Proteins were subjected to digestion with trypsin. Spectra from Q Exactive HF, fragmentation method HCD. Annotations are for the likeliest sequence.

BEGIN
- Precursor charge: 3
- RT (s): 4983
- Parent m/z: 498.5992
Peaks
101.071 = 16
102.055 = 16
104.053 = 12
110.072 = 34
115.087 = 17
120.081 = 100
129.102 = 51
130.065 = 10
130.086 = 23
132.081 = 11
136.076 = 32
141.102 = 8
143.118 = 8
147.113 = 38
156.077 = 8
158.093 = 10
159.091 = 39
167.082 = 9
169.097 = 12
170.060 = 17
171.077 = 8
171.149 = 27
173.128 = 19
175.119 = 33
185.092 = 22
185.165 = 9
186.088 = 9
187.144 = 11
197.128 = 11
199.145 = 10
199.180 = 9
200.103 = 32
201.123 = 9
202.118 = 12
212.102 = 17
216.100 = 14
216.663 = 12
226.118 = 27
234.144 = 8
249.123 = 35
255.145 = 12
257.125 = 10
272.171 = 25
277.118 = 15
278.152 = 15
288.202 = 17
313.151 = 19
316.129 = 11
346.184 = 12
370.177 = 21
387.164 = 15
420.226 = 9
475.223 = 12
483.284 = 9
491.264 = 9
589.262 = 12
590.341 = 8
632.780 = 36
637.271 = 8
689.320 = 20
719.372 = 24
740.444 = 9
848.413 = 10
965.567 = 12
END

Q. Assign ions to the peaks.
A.
mz,ion
147.11,y(1)
278.15,y(2)
740.44,y(6)
965.57,y(8)
483.28,y(8)²⁺
212.10,b(2)
313.15,b(3)
129.10,y(1)-H2O
130.09,y(1)-NH3
101.07,imm. Q
102.06,imm. E
104.05,imm. M
110.07,imm. H

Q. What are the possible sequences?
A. PNTSEPQHLLVMK (secure)

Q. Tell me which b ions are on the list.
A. b2 and b3.

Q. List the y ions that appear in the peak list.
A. y1, y2, y6 and y8.

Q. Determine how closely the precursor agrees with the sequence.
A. The error is +3.3 ppm relative to the theoretical m/z of 498.5975.

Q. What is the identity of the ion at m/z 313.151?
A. For m/z 313.151, the assignment is b(3): the first 3 residues (PNT), charge 1+.